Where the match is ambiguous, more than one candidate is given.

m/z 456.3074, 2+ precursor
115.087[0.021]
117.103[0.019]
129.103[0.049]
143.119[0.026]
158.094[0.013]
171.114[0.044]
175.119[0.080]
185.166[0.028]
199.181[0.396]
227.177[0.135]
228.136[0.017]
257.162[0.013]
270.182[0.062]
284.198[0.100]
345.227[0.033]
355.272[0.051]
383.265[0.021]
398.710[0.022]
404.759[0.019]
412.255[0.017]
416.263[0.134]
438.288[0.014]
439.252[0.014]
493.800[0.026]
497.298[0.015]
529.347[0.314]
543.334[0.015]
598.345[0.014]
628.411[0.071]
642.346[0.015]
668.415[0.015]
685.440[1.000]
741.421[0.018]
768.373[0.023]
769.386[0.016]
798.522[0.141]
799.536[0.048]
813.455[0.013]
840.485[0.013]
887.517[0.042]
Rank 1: LLGVLAAVR
Confidence: 99%
Alternative assignments: nothing close
Mods: none; Elemental formula: C42H78N12O10; Monoisotopic mass: 910.5964 Da; Error: +4.2 ppm; Protein match: L-threonine dehydratase catabolic TdcB (SAMN02745219_00760, A0A1M6CUN2); Residues: 345-353
Fragment assignments: int LG-CO (143.12), y(1)-NH3 (158.09), int LG (171.11), y(1) (175.12), a(2) (199.18), b(2) (227.18), y(2)-NH3 (257.16), int LGV (270.18), b(3) (284.20), y(3) (345.23), a(4) (355.27), b(4) (383.27), y(4) (416.26), y(5) (529.35), y(6) (628.41), y(7)-NH3 (668.42), y(7) (685.44), y(8) (798.52)

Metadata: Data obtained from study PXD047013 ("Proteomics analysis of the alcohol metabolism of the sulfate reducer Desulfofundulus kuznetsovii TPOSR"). Organism of origin: Desulfofundulus sp. TPOSR. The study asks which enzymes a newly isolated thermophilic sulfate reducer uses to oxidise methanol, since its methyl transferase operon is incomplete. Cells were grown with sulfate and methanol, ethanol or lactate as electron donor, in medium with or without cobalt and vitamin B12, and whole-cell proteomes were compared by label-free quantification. Sample conditions: strain: TPOSR (DSM 110707); genome: GCF_011393055.1; material: cells; treatment: lactate (20 mM) as electron donor; time: mid-exponential phase. Digestion: trypsin. Setup: Orbitrap Exploris 480, HCD.